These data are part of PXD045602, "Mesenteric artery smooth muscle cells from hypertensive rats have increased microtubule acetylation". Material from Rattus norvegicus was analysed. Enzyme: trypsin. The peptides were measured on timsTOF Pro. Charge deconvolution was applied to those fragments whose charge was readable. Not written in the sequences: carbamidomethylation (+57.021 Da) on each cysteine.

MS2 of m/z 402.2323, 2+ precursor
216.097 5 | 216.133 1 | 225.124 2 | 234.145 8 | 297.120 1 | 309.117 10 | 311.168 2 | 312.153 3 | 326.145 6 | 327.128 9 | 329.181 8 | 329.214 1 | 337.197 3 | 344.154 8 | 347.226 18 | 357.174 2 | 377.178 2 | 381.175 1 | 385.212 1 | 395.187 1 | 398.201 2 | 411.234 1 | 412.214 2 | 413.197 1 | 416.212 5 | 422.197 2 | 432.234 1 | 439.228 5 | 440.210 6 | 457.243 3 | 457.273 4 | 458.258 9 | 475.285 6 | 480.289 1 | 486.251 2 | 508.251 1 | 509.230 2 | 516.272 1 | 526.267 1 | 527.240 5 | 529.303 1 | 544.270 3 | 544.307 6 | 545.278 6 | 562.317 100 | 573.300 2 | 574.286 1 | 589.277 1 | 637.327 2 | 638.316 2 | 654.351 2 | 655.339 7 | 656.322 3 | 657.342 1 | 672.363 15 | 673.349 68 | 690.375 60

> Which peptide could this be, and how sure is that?
LQSQLSK - secure

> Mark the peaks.
internal QS = 216.097 | y2-H2O = 216.133 | b2-NH3 = 225.124 | y2 = 234.145 | b3-H2O = 311.168 | b3-NH3 = 312.153 | internal QSQ-H2O = 326.145 | b3 = 329.181 | y3-H2O = 329.214 | internal QSQ = 344.154 | y3 = 347.226 | internal SQLS = 416.212 | b4-H2O = 439.228 | b4-NH3 = 440.210 | b4 = 457.243 | y4-H2O = 457.273 | y4-NH3 = 458.258 | y4 = 475.285 | y5-H2O = 544.307 | y5 = 562.317 | y6-H2O = 672.363 | y6-NH3 = 673.349 | y6 = 690.375

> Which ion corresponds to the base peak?
The m/z 562.317 peak is y5, meaning the last 5 residues (SQLSK), charge 1+.